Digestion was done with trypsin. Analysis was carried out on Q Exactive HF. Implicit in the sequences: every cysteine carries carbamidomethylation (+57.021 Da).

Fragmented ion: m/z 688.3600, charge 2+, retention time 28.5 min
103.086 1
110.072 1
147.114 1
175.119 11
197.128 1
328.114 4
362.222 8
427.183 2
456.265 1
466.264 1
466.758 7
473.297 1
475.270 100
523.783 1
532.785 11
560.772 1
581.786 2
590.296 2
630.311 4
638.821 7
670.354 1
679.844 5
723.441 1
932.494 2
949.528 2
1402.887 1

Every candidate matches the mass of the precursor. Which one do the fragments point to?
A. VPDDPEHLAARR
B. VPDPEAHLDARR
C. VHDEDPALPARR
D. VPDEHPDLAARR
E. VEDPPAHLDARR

Candidate A: VPDDPEHLAARR. b and y ion matches: 11 for A, 5 for B, 2 for C, 6 for D and 2 for E.

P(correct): 99%
Peak annotations: 475.270 y8 2+, 532.785 y9 2+, 175.119 y1, 362.222 y6 2+, 638.821 y11 2+, 466.758 y8-NH3 2+, 679.844 p-NH3 2+, 328.114 int. PDD, 630.311 y11-NH3 2+, 427.183 b4, 590.296 y10 2+, 581.786 y10-NH3 2+, 932.494 y8-NH3, 949.528 y8, 197.128 b2, 466.264 y8-H2O 2+, 456.265 y4-NH3, 723.441 y6, 110.072 imm(H), 523.783 y9-H2O 2+, 473.297 y4